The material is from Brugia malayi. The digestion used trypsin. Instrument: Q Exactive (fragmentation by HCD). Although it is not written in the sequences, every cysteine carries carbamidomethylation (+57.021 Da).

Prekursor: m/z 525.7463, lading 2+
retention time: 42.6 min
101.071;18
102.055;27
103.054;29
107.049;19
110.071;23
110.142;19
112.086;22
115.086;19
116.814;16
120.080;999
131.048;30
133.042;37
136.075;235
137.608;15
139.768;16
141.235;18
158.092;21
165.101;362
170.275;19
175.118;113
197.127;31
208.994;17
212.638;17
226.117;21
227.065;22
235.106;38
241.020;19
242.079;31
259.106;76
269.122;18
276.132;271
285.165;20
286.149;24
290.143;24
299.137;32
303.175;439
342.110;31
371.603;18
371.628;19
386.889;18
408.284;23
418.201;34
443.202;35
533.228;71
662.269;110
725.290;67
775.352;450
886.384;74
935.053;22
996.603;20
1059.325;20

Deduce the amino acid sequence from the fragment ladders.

The precursor ion (m/z 525.7463, charge 2+) has a neutral mass of 1049.478 Da.

y-ion series, C-terminus onward, starting at 19.018 (water plus a proton):
y1 175.118: +156.100 = R
y2 303.175: +128.057 = Q
y3 418.201: +115.026 = D
y4 533.228: +115.027 = D
y5 662.269: +129.041 = E
y6 775.352: +113.083 = L/I
Step from the final y ion to the whole peptide (MH+): 275.13 = perhaps F + Q, or K + M(+15.99) (order unknown)

Reading, N- to C-terminus: {275.13}LEDDQR (unresolved stretches are given as masses). Leu and Ile weigh the same, so both are written L.

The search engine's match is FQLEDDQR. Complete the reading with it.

275.13: FQ, 275.127 by calculation
Its calculated mass is 1049.478 Da, and the precursor gives 1049.478.

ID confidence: confident
Assigned peaks: immonium F = 120.080, y6 = 775.352, y2 = 303.175, b2 = 276.132, y1 = 175.118, y5 = 662.269, b2-NH3 = 259.106, y7-NH3 = 886.384, y4 = 533.228, y7-H2O++ = 443.202, y3 = 418.201, immonium E = 102.055, y2-NH3 = 286.149, immonium R-NH3 = 112.086, y1-NH3 = 158.092, y2-H2O = 285.165, immonium Q = 101.071